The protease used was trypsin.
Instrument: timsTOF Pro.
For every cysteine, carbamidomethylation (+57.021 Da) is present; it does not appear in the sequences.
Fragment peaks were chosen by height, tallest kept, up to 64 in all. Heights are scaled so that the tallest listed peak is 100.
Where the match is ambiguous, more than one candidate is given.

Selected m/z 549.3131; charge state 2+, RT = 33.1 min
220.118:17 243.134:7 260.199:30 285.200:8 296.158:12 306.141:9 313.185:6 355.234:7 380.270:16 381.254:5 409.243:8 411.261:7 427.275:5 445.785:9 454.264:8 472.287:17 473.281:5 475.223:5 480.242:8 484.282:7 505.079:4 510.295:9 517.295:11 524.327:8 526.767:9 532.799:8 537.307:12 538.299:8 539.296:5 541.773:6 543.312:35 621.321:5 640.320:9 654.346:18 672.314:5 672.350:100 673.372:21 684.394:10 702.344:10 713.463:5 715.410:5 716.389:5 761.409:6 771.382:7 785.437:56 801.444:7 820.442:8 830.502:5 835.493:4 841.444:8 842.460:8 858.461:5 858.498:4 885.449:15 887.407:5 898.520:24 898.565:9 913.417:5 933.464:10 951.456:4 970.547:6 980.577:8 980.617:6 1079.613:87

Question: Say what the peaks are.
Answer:
mz,ion
260.199,y2 +LK
543.312,y5 +APD
672.350,y6 +E
785.437,y7 +L
898.520,y8 +L
313.185,b3 +QAL
454.264,y4-H2O
654.346,y6-H2O
296.158,b3-NH3
409.243,b4-NH3

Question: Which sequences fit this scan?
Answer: QALLEAPDLK - secure

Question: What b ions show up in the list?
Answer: b3.

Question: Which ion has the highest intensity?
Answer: m/z 672.350 corresponds to y6, i.e. the last 6 residues (EAPDLK), charge 1+.